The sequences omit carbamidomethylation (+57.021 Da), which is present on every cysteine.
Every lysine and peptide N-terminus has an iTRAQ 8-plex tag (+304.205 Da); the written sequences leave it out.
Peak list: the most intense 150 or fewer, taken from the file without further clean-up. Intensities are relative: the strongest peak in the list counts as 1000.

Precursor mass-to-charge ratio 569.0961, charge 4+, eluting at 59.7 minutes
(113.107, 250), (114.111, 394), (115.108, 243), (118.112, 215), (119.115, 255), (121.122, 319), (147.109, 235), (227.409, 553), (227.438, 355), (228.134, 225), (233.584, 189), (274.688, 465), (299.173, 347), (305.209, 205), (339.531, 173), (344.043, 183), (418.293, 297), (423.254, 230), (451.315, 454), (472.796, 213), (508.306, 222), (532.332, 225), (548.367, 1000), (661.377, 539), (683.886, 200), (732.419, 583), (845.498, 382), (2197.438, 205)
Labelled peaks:
mz,ion
451.315,y1
548.367,y2
274.688,y2²⁺
418.293,b1
532.332,b2
661.377,b3
732.419,b4
845.498,b5
228.134,internal-VQ
305.209,tag ion
113.107,reporter
114.111,reporter
115.108,reporter
118.112,reporter
119.115,reporter
121.122,reporter
Candidate: INEAIVAVQAIIADPK
Chance of being right: 90%
Formula: C89[13C]14H177N25[15N]2O29
Calculated monoisotopic mass: 2272.3616 Da
Precursor error: -2.8 ppm
Explained intensity: 66%
Backbone bonds with an ion: 7 of 15
Measured neutral mass: 2272.355 Da
Order not fixed by the main ion series: V6-D14

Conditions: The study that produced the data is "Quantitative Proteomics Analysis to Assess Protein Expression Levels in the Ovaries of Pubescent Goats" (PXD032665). Taxonomy: Capra hircus. Conditions of this sample: strain: Anhui white goat; material: ovary; itraq mix: prepubertal and pubertal ovaries. Protein digestion was performed with trypsin. Which instrument? Q Exactive HF.